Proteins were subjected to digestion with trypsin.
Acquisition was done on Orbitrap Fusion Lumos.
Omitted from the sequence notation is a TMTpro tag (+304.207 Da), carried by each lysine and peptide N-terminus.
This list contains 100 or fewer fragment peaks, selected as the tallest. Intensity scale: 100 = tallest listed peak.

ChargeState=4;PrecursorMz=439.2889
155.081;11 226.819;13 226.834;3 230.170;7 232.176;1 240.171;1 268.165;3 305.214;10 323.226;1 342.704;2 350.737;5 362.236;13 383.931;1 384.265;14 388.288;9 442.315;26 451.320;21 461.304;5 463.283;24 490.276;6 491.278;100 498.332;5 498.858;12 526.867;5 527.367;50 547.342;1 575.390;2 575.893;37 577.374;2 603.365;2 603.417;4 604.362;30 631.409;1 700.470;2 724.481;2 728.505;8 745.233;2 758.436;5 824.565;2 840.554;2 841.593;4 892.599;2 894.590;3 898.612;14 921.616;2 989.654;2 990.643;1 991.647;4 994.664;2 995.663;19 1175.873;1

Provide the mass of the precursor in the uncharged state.
The expression (m/z − 1.00728) × 4 evaluates to 1753.126 Da.

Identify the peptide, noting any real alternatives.
GEIPGLKK
Confidence: 99%

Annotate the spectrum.
int PG at 155.08; int IPG at 268.17; cleaved tag at 305.21; b1 at 362.24; y5+++ at 384.27; y2++ at 442.32; y1 at 451.32; a2 at 463.28; b2 at 491.28; y3++ at 498.86; y4++ at 527.37; y5++ at 575.89; int GLK at 603.42; b3 at 604.36; int PGLK at 700.47; b5 at 758.44